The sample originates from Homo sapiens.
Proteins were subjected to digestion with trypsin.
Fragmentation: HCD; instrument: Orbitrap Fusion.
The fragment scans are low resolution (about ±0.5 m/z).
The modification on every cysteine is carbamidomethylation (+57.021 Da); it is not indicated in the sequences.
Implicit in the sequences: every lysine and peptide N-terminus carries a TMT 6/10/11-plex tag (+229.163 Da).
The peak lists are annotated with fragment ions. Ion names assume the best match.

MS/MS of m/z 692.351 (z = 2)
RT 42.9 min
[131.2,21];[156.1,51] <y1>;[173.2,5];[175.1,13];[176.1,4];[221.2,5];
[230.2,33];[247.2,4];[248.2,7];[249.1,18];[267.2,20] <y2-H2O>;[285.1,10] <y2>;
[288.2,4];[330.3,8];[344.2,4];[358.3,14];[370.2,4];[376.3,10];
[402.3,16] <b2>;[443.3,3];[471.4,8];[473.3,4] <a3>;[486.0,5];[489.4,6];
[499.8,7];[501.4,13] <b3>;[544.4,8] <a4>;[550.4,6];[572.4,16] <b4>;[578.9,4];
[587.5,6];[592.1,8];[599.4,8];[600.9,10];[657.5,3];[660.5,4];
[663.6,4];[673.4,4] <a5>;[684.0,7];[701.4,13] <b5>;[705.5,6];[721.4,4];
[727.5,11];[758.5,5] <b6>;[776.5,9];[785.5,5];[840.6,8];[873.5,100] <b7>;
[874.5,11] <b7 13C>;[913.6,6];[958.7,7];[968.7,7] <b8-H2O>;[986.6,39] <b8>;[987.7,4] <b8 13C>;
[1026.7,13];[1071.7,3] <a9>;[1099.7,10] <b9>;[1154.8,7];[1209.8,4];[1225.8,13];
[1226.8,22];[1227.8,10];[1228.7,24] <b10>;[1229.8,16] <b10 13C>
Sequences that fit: {"GDVAEGDLIEH": 0.99}
Modified residues: only the fixed ones; Elemental formula: C56[13C]4H95N14[15N]O22; Bonds covered: 9 of 10; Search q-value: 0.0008; From protein: Heterogeneous nuclear ribonucleoprotein A0 (HNRNPA0, Q13151); Location: 107-117; Precursor neutral mass: 1382.687 Da